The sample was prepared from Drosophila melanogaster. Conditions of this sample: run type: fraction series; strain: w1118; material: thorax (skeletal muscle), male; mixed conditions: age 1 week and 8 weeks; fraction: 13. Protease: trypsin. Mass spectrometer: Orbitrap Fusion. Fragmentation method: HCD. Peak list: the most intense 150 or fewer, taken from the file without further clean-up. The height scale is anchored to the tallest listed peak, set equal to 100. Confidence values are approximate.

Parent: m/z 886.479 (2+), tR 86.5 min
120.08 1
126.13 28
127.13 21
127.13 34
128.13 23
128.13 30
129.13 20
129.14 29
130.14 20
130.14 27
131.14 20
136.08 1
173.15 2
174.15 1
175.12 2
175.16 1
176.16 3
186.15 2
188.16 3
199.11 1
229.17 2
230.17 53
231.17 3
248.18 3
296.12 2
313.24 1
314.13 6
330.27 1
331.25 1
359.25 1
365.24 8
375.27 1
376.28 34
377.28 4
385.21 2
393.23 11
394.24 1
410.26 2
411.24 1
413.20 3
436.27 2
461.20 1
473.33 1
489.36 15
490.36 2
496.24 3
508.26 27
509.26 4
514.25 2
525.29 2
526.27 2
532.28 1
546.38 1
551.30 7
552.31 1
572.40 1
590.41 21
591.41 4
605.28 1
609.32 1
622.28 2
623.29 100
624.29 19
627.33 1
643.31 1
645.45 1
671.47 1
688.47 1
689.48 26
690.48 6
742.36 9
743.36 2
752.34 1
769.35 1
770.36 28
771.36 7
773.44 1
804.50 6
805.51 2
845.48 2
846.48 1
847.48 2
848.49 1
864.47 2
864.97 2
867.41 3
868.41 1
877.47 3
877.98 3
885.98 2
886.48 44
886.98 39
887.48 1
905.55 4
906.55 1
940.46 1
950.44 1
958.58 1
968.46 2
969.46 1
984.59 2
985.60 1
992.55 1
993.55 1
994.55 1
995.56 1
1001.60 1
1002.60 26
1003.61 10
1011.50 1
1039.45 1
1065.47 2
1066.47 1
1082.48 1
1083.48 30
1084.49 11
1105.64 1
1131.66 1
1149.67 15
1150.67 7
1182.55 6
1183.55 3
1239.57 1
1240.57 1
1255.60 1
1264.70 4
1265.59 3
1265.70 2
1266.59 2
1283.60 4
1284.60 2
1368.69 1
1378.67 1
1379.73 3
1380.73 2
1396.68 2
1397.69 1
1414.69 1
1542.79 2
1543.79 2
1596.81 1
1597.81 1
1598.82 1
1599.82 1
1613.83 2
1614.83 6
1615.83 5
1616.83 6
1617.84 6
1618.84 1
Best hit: (tmt)-YDDFPTDVTLK(tmt) (very high, 99%)
Modified residues: a TMT 6/10/11-plex tag on the N-terminus and a TMT 6/10/11-plex tag on K11
Backbone bonds with an ion: 10 of 10
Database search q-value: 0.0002
Interpreted peaks: imm. F 120.08, reporter 126.13, reporter 127.13, reporter 127.13, reporter 128.13, reporter 128.13, reporter 129.13, reporter 129.14, reporter 130.14, reporter 130.14, reporter 131.14, imm. Y 136.08, PT internal 199.11, intact tag 230.17, intact tag M+1 231.17, PTD-H2O internal 296.12, PTD internal 314.13, y1-NH3 359.25, a1 365.24, y1 376.28, y1 M+1 377.28, b1 393.23, b1 M+1 394.24, PTDV internal 413.20, DFPT internal 461.20, y2 489.36, y2 M+1 490.36, b2 508.26, b2 M+1 509.26, PTDVT internal 514.25, y3-H2O 572.40, y3 590.41, y3 M+1 591.41, b3-H2O 605.28, b3 623.29, b3 M+1 624.29, PTDVTL internal 627.33, y4-H2O 671.47, y4 689.48, y4 M+1 690.48, a4 742.36, a4 M+1 743.36, b4-H2O 752.34, b4 770.36, b4 M+1 771.36, y5 804.50, y5 M+1 805.51, b5 867.41, b5 M+1 868.41, precursor-H2O 2+ 877.47, precursor-H2O 2+ M+1 877.98, precursor 2+ 886.48, precursor 2+ M+1 886.98, precursor 2+ M+2 887.48, y6 905.55, y6 M+1 906.55, a6 940.46, b6-H2O 950.44, b6 968.46, b6 M+1 969.46, y7-H2O 984.59, y7-H2O M+1 985.60, y7 1002.60, y7 M+1 1003.61, b7-H2O 1065.47, b7-H2O M+1 1066.47, b7 1083.48, b7 M+1 1084.49, y8-H2O 1131.66, y8 1149.67, y8 M+1 1150.67, b8 1182.55, b8 M+1 1183.55, a9 1255.60, y9 1264.70, b9-H2O 1265.59, y9 M+1 1265.70, b9-H2O M+1 1266.59, b9 1283.60, b9 M+1 1284.60, a10 1368.69, b10-H2O 1378.67, y10 1379.73, y10 M+1 1380.73, b10 1396.68, b10 M+1 1397.69